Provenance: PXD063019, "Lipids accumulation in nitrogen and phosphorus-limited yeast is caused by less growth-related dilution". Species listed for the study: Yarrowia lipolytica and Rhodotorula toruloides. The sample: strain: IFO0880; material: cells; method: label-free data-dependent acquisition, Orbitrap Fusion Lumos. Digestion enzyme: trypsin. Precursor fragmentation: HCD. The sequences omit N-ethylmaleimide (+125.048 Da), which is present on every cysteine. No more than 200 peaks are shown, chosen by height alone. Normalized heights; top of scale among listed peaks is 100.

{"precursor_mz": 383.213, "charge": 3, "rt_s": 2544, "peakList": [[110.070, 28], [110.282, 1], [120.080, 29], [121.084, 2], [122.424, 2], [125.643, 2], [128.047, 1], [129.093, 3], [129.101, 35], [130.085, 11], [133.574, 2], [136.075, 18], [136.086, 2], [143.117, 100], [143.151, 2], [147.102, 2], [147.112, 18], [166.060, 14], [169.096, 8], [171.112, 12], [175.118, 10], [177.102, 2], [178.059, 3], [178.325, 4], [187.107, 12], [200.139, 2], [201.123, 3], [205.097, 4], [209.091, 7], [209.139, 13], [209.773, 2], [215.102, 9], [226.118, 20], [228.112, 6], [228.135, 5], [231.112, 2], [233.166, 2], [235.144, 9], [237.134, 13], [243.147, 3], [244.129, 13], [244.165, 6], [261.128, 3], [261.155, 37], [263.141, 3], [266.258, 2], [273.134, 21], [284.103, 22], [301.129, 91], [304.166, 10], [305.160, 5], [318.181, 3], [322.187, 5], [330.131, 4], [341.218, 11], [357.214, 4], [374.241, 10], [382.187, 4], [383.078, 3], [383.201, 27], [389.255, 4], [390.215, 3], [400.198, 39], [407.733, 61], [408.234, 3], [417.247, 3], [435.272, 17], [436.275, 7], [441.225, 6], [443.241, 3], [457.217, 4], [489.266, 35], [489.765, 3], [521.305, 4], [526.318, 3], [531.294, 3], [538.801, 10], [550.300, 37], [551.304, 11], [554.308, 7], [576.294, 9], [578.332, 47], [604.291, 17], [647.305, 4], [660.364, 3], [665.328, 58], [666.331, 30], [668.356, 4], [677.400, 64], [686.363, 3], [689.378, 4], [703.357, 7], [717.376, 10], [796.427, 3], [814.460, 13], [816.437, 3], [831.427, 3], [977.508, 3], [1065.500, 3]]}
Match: AVYHVGFINK
Probability correct: 0.99
Chemical formula: C55H82N14O13 | Intensity explained: 62% | Precursor neutral mass: 1146.617 Da | Order taken from the database: none
Fragment matches:
110.070 Imm-H
120.080 Imm-F
121.084 Imm-F+i
129.101 y1-H2O
130.085 y1-NH3
136.075 Imm-Y
143.117 a2
147.112 y1
171.112 b2
177.102 internal GF-CO
200.139 internal IN-CO
205.097 internal GF
209.139 internal HV-CO
228.135 internal IN
235.144 internal VY-CO
237.134 internal HV
243.147 y2-H2O
244.129 y2-NH3
261.155 y2
263.141 internal VY
273.134 internal YH-CO
301.129 internal YH
304.166 internal VGF
305.160 b6-H2O^2
318.181 internal GFI
357.214 y3-NH3
374.241 y3
400.198 internal VYH
407.733 y7^2
408.234 y7^2+i
441.225 internal HVGF
489.266 y8^2
489.765 y8^2+i
521.305 y4
538.801 y9^2
578.332 y5
677.400 y6
814.460 y7